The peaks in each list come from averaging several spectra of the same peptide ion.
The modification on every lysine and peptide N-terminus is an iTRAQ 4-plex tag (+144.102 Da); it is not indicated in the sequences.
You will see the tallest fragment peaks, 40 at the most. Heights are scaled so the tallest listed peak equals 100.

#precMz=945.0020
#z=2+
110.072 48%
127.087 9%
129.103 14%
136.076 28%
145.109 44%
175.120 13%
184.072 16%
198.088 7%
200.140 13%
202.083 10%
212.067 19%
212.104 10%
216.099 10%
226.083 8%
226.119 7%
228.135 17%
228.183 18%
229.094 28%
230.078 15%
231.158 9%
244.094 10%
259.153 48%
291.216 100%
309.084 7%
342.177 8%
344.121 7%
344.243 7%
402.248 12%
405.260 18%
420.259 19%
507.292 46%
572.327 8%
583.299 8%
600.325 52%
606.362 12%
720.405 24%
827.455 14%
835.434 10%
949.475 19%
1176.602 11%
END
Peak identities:
291.216  y1
420.259  y2
507.292  y3
606.362  y4
720.405  y5
835.434  y6
949.475  y7
1176.602  y9
259.153  b1
600.325  b4
827.455  b6
402.248  y2-H2O
583.299  b4-NH3
231.158  a1
344.243  a2
572.327  a4
200.140  internal-LN-CO
202.083  internal-ND-CO
228.135  internal-LN
229.094  internal-NN
230.078  internal-ND
342.177  internal-LNN
344.121  internal-NDN
145.109  whole tag
Peptide candidates: {"NLNNININDNVSEK": 0.99}
Modifications: only the fixed ones
Elemental formula: C73[13C]6H133N23[15N]2O28
Theoretical neutral mass: 1887.9894 Da

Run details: The sample analysed here came from Plasmodium falciparum. Method used for fragmentation: HCD.